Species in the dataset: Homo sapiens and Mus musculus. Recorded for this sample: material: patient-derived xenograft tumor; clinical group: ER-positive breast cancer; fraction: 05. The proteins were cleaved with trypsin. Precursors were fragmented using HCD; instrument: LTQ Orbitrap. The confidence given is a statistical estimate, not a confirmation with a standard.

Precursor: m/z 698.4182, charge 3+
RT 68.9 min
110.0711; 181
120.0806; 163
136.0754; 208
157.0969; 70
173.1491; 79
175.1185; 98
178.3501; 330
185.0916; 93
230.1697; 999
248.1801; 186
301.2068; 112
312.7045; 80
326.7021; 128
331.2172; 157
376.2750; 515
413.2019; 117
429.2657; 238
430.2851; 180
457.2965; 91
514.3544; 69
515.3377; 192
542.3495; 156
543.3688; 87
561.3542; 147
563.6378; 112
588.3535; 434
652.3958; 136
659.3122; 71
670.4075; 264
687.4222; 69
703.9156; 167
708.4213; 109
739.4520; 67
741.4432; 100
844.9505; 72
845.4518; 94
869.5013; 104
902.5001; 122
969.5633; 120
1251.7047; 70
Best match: (+229.16)-TVITEEFK(+229.16)VPDK(+229.16)
Certainty: 0.99
Close rivals: none found
PTMs: a TMT 6/10/11-plex tag on the N-terminus, a TMT 6/10/11-plex tag on K8 and a TMT 6/10/11-plex tag on K12
Elemental formula: C88[13C]12H164N17[15N]3O27
Mass error: -2.9 ppm
Explained intensity: 43%
Backbone bonds with an ion: 7 of 11
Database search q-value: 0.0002
Observed mass: 2092.233 Da
Annotation:
376.2750: y1 +K(+229.16)
588.3535: y3 +PD
687.4222: y4 +V
331.2172: b1 +(+229.16)-T
430.2851: b2 +V
543.3688: b3 +I
902.5001: b6 +TEE
703.9156: b8^2 +FK(+229.16)
120.0806: Imm-F
230.1697: tag ion